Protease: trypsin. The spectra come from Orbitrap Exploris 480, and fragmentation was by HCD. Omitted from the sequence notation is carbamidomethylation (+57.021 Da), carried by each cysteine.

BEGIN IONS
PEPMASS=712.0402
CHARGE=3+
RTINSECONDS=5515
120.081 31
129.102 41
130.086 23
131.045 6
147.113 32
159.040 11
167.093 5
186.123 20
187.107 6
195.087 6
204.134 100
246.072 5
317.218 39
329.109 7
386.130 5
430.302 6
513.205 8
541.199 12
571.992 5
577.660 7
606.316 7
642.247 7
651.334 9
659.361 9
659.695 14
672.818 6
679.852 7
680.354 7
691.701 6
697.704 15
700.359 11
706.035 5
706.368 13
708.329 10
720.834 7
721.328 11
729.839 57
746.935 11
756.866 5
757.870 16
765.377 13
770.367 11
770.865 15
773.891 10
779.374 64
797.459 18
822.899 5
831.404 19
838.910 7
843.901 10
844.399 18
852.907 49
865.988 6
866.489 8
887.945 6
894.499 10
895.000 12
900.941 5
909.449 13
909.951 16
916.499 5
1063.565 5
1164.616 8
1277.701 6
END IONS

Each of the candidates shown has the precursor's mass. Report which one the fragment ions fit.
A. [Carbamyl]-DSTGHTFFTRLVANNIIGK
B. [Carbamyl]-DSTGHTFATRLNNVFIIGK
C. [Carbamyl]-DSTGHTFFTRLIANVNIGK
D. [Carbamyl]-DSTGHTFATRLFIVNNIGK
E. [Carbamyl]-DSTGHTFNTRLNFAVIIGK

Option: B; peptide: [Carbamyl]-DSTGHTFATRLNNVFIIGK.

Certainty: 90%
Fragment assignments:
120.081  imm F
129.102  y1-H2O
130.086  y1-NH3
131.045  a1
147.113  y1
159.040  b1
167.093  int GH-CO
186.123  y2-H2O
187.107  y2-NH3
195.087  int GH
204.134  y2
246.072  b2
317.218  y3
329.109  b3-H2O
386.130  b4-H2O
430.302  y4
513.205  a5
541.199  b5
642.247  b6
659.361  y18+++
659.695  y18+++ isotope
672.818  b12++
706.035  precursor-H2O+++
706.368  precursor-NH3+++
720.834  b13-H2O++
721.328  b13-NH3++
729.839  b13++
746.935  y13++
770.367  b14-H2O++
770.865  b14-NH3++
779.374  b14++
797.459  y14++
843.901  b15-H2O++
844.399  b15-NH3++
852.907  b15++
865.988  y15++
866.489  y15++ isotope
894.499  y16++
895.000  y16++ isotope
900.941  b16-NH3++
909.449  b16++
909.951  b16++ isotope